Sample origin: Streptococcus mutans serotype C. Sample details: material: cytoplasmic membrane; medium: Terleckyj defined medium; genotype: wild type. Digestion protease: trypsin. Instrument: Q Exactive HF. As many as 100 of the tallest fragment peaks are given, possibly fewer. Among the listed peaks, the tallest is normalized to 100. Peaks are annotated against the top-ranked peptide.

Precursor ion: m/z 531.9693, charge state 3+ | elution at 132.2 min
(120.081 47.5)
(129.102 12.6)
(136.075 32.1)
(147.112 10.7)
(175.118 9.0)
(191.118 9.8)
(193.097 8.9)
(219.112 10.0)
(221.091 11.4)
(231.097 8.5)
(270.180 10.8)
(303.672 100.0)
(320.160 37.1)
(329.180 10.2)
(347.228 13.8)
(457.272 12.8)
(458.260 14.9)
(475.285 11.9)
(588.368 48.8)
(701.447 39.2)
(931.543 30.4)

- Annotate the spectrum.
  147.112 = y1; 347.228 = y3; 475.285 = y4; 588.368 = y5; 701.447 = y6; 931.543 = y8; 221.091 = b2; 320.160 = b3; 129.102 = y1-18; 457.272 = y4-18; 458.260 = y4-17; 193.097 = a2; 231.097 = int TE; 270.180 = int GVL; 329.180 = int LQS; 136.075 = Y immonium

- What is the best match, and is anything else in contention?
  - YGVLMVTELLQSLK (confidence 0.99)